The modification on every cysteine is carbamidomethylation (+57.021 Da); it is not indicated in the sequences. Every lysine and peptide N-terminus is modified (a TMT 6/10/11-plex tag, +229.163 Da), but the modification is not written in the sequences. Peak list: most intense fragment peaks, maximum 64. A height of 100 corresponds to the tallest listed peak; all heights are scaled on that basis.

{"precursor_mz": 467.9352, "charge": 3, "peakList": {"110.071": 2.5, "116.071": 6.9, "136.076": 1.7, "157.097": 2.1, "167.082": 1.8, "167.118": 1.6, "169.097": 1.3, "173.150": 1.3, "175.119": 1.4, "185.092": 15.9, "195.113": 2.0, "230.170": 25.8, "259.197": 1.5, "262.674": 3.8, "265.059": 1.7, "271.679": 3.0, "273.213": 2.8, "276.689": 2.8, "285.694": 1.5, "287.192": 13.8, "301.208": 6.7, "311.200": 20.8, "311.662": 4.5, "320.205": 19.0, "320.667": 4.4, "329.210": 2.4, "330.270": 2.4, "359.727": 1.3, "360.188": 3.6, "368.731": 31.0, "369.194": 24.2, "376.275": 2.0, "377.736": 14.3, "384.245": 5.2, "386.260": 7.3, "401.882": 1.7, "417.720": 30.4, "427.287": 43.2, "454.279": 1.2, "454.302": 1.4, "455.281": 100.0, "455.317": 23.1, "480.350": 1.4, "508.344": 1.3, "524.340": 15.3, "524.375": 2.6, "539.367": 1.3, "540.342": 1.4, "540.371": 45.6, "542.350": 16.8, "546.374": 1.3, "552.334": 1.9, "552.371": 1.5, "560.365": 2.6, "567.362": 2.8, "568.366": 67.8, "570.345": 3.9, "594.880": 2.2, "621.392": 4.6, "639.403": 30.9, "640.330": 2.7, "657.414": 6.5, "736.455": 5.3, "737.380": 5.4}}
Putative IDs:
- GPALPPKS[+79.9663]P (confidence 99%)
PTMs: phosphorylation on S8
Formula: C56[13C]8H107N12[15N]2O18P
Precursor mass error: +0.2 ppm
Matched intensity: 81%
Backbone bonds with an ion: 8 of 8
Observed mass: 1400.784 Da
Order not shown by the fragments: none
Fragment matches: y1 = 116.071 | y3 = 640.330 | y3(2+) = 320.667 | y4 = 737.380 | y4(2+) = 369.194 | y5(2+) = 417.720 | b1 = 287.192 | b2 = 384.245 | b3 = 455.281 | b4 = 568.366 | b7(2+) = 560.365 | y2-H3PO4 = 185.092 | y2-H2O = 265.059 | y3-H3PO4 = 542.350 | y3-H3PO4(2+) = 271.679 | y3-H2O(2+) = 311.662 | y4-H3PO4 = 639.403 | y4-H3PO4(2+) = 320.205 | y4-H2O(2+) = 360.188 | y5-H3PO4 = 736.455 | y5-H3PO4(2+) = 368.731 | b8-H3PO4(2+) = 594.880 | a1 = 259.197 | a3 = 427.287 | a4 = 540.371 | int. PP-CO = 167.118 | int. PA = 169.097 | int. PP = 195.113 | int. PK = 455.317 | int. PPK = 552.371 | intact tag = 230.170

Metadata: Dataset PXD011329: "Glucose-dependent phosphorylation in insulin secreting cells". Taxonomy: Rattus norvegicus. Conditions of this sample: strain: INS-1E; material: cell lysate; medium: Krebs-Ringer bicarbonate HEPES buffer; extract: TiO2 phosphopeptide-enriched; multiplexed conditions: high glucose 16.7 mM and low glucose 2.5 mM at 5, 30 and 60 min. Proteolysis: trypsin. Measured on LTQ Orbitrap Elite.